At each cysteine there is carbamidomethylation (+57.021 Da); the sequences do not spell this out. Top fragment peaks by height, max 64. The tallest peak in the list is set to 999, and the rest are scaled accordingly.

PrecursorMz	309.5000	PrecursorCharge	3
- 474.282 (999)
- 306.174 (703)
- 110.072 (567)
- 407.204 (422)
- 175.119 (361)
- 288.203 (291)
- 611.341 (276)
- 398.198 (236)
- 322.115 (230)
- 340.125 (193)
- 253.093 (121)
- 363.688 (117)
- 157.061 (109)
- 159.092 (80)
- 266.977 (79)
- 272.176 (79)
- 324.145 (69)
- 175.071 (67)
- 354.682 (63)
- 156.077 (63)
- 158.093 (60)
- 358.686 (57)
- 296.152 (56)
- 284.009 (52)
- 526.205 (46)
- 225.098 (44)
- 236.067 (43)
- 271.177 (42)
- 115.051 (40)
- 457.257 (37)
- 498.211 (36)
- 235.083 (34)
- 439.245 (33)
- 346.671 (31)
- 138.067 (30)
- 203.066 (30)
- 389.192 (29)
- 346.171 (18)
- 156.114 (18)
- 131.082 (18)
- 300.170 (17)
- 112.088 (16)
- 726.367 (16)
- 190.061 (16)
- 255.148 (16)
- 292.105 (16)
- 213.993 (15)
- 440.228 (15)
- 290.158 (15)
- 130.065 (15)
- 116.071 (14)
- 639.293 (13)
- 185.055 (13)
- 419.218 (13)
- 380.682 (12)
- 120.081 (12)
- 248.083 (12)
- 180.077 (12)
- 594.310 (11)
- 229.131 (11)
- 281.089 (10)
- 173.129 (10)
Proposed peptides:
* ISDHWIR, 99%
Modifications: none
Monoisotopic mass: 925.4770 Da
Mass error: +1.3 ppm
Taxon: Homo sapiens
Measured neutral mass: 925.478 Da
Order taken from the database: none
Assignments:
175.12  y1 +R
288.20  y2 +I
474.28  y3 +W
611.34  y4 +H
306.17  y4(2+)
726.37  y5 +D
363.69  y5(2+)
407.20  y6(2+) +S
639.29  b5
158.09  y1-17
271.18  y2-17
457.26  y3-17
229.13  y3-17(2+)
594.31  y4-17
354.68  y5-18(2+)
398.20  y6-18(2+)
173.13  a2
175.07  int. SD-28
185.06  int. SD-18
203.07  int. SD
225.10  int. DH-28
253.09  int. DH
272.18  int. WI-28
296.15  int. HW-28
300.17  int. WI
322.12  int. SDH-18
324.15  int. HW
340.13  int. SDH
526.21  int. SDHW
110.07  imm. H
112.09  imm. R-17
159.09  imm. W

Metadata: Source organism: Homo sapiens. The method of fragmentation was HCD.